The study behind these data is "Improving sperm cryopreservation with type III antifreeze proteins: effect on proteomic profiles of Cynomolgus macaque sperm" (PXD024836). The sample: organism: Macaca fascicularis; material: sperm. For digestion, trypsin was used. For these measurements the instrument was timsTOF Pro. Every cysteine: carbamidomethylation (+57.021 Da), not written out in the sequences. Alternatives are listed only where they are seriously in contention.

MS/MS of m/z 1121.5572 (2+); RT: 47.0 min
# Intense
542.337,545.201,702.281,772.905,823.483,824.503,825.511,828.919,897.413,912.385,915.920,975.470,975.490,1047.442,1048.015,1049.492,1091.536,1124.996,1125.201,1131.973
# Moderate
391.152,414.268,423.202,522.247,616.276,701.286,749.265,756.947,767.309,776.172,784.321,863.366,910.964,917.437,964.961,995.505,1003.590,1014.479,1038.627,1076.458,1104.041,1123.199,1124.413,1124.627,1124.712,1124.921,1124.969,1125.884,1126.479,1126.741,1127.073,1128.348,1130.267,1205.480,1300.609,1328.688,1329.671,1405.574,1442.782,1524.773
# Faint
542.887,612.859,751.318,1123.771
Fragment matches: 823.483 y8, 828.919 y15²⁺, 897.413 b7-H2O, 1048.015 y18²⁺, 542.337 y5, 423.202 b3, 784.321 b6-H2O, 1524.773 y14-NH3, 414.268 y4, 701.286 b5, 1038.627 y10
Best hit: FFQYDTLCESKPLAQGPLK [0.90]
Mods: only the fixed ones; Elemental formula: C103H156N24O30S; Calculated mass: 2241.1140 Da; Explained intensity: 22%; Backbone bonds with an ion: 8 of 18; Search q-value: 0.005; Precursor neutral mass: 2241.100 Da; Stretches of unproven order: F2-Q3, T6-E9, S10-K11, P12-A14, G16-K19